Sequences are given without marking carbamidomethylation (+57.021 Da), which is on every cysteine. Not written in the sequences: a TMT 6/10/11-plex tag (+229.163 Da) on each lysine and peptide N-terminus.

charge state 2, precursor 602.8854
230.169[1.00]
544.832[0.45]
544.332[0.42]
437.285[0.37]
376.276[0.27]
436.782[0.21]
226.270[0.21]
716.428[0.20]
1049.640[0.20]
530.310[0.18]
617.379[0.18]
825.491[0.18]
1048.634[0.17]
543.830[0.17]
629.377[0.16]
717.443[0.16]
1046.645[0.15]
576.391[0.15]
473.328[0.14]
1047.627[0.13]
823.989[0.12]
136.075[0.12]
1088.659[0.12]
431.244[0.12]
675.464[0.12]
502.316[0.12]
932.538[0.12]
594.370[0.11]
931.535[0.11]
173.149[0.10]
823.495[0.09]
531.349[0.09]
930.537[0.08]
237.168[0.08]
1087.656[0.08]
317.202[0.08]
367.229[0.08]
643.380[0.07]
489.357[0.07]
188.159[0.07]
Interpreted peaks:
230.169	whole tag
376.276	y1
716.428	b5
530.310	b3
629.377	b4
576.391	y3
431.244	b2
675.464	y4
502.316	a3
594.370	parent-NH3 2+
317.202	b1
489.357	y2
Assignment: SNVVSLK, very strong, 99%
Elemental formula: C48[13C]8H99N11[15N]2O15; Error: -2.5 ppm; Explained intensity: 37%; Backbone bonds with an ion: 6 of 6; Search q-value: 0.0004; Organism: Homo sapiens; Order not fixed by the main ion series: none

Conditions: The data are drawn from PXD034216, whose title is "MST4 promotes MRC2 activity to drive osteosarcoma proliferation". The sample under study is from Homo sapiens. The sample: strain: SaOS-2; material: osteosarcoma cells; tmt mix: MST4 overexpression and empty vector control, three replicates each. Peptides were produced with trypsin as the protease. Acquisition: HCD on Orbitrap Fusion.